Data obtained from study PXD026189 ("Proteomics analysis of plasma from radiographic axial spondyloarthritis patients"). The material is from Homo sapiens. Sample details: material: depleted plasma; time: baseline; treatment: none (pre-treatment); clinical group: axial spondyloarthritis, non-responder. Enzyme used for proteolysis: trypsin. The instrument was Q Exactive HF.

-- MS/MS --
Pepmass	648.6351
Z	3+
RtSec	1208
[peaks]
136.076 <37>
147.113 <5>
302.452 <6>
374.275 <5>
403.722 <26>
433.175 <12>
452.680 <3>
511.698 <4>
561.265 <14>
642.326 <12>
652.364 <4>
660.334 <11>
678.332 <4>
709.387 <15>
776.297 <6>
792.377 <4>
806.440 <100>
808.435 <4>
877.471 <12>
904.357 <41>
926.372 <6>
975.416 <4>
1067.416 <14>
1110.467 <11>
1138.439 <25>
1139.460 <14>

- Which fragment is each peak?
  {"Imm-Y": 136.076, "y1": 147.113, "y3": 374.275, "y7(2+)": 403.722, "b8(2+)": 452.680, "int(PGYDK)": 561.265, "y5": 652.364, "int(PGYDKV)": 660.334, "y6": 709.387, "b7": 776.297, "y7": 806.440, "y8": 877.471, "b8": 904.357, "b9": 1067.416}

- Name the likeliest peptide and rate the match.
  GSC(+57.02)ERDAQYAPGYDKVK
How sure: very high, 99%

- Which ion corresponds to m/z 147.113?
  m/z 147.113 is assigned as y1, that is, the last residue (K), charge 1+.

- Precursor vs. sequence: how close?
  The calculated m/z comes out at 648.6354, for an error of -0.4 ppm.